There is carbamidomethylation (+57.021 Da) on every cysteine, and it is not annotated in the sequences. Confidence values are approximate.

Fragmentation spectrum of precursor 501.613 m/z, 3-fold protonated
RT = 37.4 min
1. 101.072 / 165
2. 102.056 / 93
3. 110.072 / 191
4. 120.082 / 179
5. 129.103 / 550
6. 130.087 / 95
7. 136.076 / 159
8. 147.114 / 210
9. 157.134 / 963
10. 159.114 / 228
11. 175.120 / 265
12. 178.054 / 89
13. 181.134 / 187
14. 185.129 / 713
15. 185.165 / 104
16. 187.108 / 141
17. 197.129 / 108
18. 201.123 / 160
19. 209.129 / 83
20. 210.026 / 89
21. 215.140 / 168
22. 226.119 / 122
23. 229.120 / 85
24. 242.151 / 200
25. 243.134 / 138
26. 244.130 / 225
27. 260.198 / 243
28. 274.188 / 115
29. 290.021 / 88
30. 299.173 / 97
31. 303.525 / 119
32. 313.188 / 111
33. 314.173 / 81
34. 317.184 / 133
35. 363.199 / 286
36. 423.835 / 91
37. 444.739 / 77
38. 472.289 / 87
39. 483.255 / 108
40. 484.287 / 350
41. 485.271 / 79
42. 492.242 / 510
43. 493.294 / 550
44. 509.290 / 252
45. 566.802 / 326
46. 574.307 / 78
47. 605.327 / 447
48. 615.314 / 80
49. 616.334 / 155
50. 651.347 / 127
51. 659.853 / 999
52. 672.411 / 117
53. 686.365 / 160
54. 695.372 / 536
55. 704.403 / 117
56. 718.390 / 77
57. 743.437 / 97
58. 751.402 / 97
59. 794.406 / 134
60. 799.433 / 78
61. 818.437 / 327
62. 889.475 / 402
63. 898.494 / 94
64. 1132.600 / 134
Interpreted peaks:
659.853 y12++
157.134 a2
185.129 b2
695.372 y13++
492.242 y4
605.327 y5
889.475 y8
818.437 y7
566.802 y10++
363.199 y3
175.120 y1
509.290 y9++
159.114 SV-CO internal
244.130 DK internal
215.140 LE-CO internal
686.365 y13-H2O++
616.334 y11++
187.108 SV internal
243.134 LE internal
1132.600 y10
651.347 y12-NH3++
704.403 y6
898.494 b9
102.056 imm(E)
799.433 b8
Leading candidate: LASVDKANVLETSR
Estimated confidence: 0.99
Other contenders: none close
PTMs: none
Intensity explained: 58%
Cleavages seen: 12 of 13
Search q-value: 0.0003
Precursor neutral mass: 1501.817 Da

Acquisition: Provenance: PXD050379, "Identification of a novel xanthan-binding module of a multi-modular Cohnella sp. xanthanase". Material from Cohnella sp. was analysed. Experimental condition: strain: 56 VKM B-36720; genome: JAZDQE000000000; material: culture supernatant (secretome); extract: in-gel tryptic digest. The peptides come from proteins digested with trypsin. These are HCD spectra acquired on Q Exactive HF.